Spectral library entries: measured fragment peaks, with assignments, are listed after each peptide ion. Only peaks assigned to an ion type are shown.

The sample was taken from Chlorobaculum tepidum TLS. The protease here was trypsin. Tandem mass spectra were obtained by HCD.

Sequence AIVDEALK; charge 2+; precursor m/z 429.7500
185.13 (int. 35) <b2>,
260.20 (int. 28) <y2>,
316.11 (int. 47) <int DEA>,
328.19 (int. 4) <int IVD>,
331.23 (int. 18) <y3>,
344.15 (int. 29) <int VDE>,
415.18 (int. 40) <int VDEA>,
442.27 (int. 8) <y4-H2O>,
460.28 (int. 28) <y4>,
500.27 (int. 9) <a5>,
528.27 (int. 5) <b5>,
575.30 (int. 33) <y5>,
674.37 (int. 100) <y6>
Reliability: 0.99

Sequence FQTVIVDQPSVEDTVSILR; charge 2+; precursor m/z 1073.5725
201.12 (int. 17) <int TV>,
259.11 (int. 10) <b2-NH3>,
276.13 (int. 53) <b2>,
314.21 (int. 18) <int TVI>,
359.17 (int. 50) <b3-H2O>,
377.18 (int. 29) <b3>,
458.24 (int. 28) <b4-H2O>,
488.32 (int. 8) <y4>,
688.44 (int. 38) <y6>,
803.46 (int. 13) <y7>,
932.51 (int. 13) <y8>,
1118.60 (int. 9) <y10>,
1197.65 (int. 9) <y11-H2O>,
1215.66 (int. 100) <y11>,
1326.70 (int. 34) <y12-NH3>,
1343.72 (int. 26) <y12>,
1441.72 (int. 9) <y13-NH3>,
1458.74 (int. 39) <y13>,
1459.75 (int. 39) <y13 isotope>,
1557.81 (int. 50) <y14>,
1670.89 (int. 25) <y15>
Reliability: 0.99

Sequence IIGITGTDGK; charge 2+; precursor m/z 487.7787
186.12 (int. 5) <y2-H2O>,
187.14 (int. 3) <int IT-CO>,
197.13 (int. 2) <int IT-H2O>,
199.18 (int. 90) <a2>,
204.13 (int. 24) <y2>,
215.14 (int. 2) <int IT>,
227.18 (int. 18) <b2>,
242.11 (int. 3) <int TGT-H2O>,
254.15 (int. 3) <int GIT-H2O>,
260.12 (int. 3) <int TGT>,
272.16 (int. 3) <int GIT>,
284.20 (int. 13) <b3>,
301.15 (int. 4) <y3-H2O>,
319.16 (int. 14) <y3>,
375.15 (int. 7) <int TGTD>,
402.20 (int. 3) <y4-H2O>,
420.21 (int. 6) <y4>,
459.22 (int. 5) <y5-H2O>,
477.23 (int. 18) <y5>,
560.27 (int. 7) <y6-H2O>,
578.28 (int. 48) <y6>,
691.36 (int. 6) <y7>,
730.37 (int. 11) <y8-H2O>,
748.38 (int. 100) <y8>,
861.46 (int. 17) <y9>
Reliability: 0.99

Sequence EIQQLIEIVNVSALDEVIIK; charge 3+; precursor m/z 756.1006
185.13 (int. 9) <int AL>,
185.16 (int. 9) <int IV-CO>,
186.12 (int. 20) <int VN-CO>,
187.14 (int. 6) <y3²⁺>,
199.18 (int. 14) <int LI-CO>,
201.12 (int. 11) <int LD-CO>,
213.16 (int. 11) <int IV>,
214.12 (int. 30) <int VN>,
215.14 (int. 37) <a2>,
225.12 (int. 13) <b2-H2O>,
227.17 (int. 10) <int LI>,
229.12 (int. 8) <int LD>,
242.15 (int. 12) <int IQ>,
243.13 (int. 24) <b2>,
245.08 (int. 9) <int DE>,
257.12 (int. 16) <int QQ>,
260.20 (int. 16) <y2>,
338.21 (int. 7) <int LIE-H2O>,
342.20 (int. 7) <int EIV>,
344.15 (int. 17) <int DEV>,
353.18 (int. 35) <b3-H2O>,
355.23 (int. 7) <int QLI>,
356.22 (int. 11) <int LIE>,
358.16 (int. 9) <int LDE>,
370.21 (int. 12) <int IQQ>,
371.19 (int. 8) <b3>,
373.28 (int. 16) <y3>,
387.19 (int. 9) <int SALD>,
429.20 (int. 7) <int ALDE>,
457.23 (int. 18) <int LDEV>,
472.35 (int. 14) <y4>,
481.24 (int. 22) <b4-H2O>,
484.28 (int. 10) <int QLIE>,
499.25 (int. 18) <b4>,
584.34 (int. 7) <a5>,
594.32 (int. 27) <b5-H2O>,
595.31 (int. 8) <b5-NH3>,
601.39 (int. 16) <y5>,
612.33 (int. 46) <b5>,
707.41 (int. 20) <b6-H2O>,
708.39 (int. 10) <b6-NH3>,
716.42 (int. 23) <y6>,
725.42 (int. 30) <b6>,
829.50 (int. 32) <y7>,
836.45 (int. 16) <b7-H2O>,
837.44 (int. 9) <b7-NH3>,
854.46 (int. 44) <b7>,
900.54 (int. 34) <y8>,
949.54 (int. 7) <b8-H2O>,
967.54 (int. 18) <b8>,
987.57 (int. 100) <y9>,
1086.64 (int. 15) <y10>,
1200.68 (int. 29) <y11>
Reliability: 0.99